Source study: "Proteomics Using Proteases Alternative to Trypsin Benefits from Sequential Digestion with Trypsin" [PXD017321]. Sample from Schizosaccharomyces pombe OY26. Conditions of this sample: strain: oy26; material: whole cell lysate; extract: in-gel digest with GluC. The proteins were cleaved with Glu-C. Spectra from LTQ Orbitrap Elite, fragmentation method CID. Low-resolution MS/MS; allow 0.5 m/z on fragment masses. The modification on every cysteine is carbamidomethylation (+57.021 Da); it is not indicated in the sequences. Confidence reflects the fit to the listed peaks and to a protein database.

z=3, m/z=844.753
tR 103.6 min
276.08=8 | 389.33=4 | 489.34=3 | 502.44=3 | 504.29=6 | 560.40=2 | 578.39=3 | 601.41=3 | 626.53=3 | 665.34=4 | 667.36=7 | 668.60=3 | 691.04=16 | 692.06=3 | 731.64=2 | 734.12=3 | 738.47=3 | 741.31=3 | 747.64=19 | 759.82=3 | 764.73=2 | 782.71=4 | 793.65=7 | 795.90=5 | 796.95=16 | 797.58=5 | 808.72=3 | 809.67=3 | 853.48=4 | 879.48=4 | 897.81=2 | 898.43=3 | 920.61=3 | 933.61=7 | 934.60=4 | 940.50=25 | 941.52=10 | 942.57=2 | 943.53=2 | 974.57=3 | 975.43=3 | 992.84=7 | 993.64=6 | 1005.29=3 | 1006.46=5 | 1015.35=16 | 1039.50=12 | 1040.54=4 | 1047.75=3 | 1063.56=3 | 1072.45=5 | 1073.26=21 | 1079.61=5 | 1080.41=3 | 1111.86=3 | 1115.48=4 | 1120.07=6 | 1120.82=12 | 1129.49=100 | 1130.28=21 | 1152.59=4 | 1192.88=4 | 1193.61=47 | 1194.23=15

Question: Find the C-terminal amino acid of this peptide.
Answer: Residue: glutamate (E).

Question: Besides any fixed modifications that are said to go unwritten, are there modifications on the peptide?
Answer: Yes, the peptide carries oxidation on M1.

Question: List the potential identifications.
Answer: M(+15.99)LLYKDVISGDELVSDAYDLKE
Estimated probability: 0.99
Alternatives: none

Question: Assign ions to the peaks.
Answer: y2 276.08; y3 389.33; y4 504.29; y5 667.36; y7 853.48; y8 940.50; y9 1039.50; y10 1152.59; b5 665.34; b7 879.48; b9 1079.61; b11(2+) 626.53; b12(2+) 691.04; b13(2+) 747.64; b14(2+) 796.95; b17(2+) 933.61; b18(2+) 1015.35; b20(2+) 1129.49; b8-H2O 974.57; y8 13C 941.52; y9 13C 1040.54; b9 13C 1080.41

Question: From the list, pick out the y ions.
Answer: y2, y3, y4, y5, y7, y8, y9 and y10.

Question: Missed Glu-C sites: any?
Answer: n = 1; after E12.